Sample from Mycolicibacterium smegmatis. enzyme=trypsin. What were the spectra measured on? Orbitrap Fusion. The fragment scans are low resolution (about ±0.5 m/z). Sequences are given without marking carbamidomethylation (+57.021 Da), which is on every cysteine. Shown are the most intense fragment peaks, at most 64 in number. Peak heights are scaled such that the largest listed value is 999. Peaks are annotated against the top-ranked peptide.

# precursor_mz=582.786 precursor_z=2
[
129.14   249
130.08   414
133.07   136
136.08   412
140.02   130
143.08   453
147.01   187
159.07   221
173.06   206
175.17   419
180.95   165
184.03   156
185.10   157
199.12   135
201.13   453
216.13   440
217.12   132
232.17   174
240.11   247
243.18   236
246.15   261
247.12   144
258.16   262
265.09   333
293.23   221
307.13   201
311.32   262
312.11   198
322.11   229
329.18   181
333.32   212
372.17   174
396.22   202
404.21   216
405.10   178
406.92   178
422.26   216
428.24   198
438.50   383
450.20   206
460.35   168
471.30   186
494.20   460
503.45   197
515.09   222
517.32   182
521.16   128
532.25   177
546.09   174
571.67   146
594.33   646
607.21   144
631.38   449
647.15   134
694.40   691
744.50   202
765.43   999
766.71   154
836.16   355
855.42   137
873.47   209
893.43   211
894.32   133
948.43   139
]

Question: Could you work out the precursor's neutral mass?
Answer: That works out to 1163.557 Da: (m/z − 1.00728) × 2.

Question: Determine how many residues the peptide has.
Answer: 11 residues.

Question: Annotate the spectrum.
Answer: 175.17 [y_1]; 494.20 [y_4]; 694.40 [y_6]; 765.43 [y_7]; 893.43 [y_8]; 143.08 [b_2]; 471.30 [b_5]; 372.17 [a_4]; 894.32 [y_8 isotope]

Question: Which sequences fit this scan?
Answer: AAEQAISGFDR
Probability: 99%

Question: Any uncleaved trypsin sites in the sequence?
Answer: None were missed.

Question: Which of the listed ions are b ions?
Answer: b2 and b5.